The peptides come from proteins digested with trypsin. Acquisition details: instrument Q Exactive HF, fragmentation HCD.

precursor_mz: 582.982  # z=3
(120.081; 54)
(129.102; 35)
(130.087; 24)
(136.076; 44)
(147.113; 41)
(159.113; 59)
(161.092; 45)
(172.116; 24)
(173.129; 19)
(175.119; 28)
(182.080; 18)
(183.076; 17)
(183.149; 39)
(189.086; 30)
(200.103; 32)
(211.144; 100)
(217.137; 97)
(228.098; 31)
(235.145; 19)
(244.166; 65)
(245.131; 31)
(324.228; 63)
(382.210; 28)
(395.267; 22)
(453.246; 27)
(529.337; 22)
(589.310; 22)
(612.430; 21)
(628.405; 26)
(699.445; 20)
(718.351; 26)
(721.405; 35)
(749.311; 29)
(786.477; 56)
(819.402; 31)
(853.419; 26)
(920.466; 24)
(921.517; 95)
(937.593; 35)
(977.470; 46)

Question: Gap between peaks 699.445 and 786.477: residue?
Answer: The difference is 87.032, which corresponds to serine (S), residue mass 87.032.

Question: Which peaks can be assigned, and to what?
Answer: y1 147.113; y2 244.166; y5 529.337; y6 628.405; y7 699.445; y8 786.477; b2 200.103; b7 749.311; y1-H2O 129.102; y1-NH3 130.087; b2-NH3 183.076; immonium Y 136.076

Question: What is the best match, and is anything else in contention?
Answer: AQAEDYALVSAVATLPK
Probability correct: 99%

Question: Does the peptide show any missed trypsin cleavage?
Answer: The peptide contains none.

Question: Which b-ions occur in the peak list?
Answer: b2 and b7.

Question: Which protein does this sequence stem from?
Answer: Methionine--tRNA ligase, mitochondrial (MARS2, Q96GW9), residues 442 to 458.

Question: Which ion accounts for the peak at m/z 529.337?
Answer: m/z 529.337 corresponds to y5, i.e. the last 5 residues (ATLPK), charge 1+.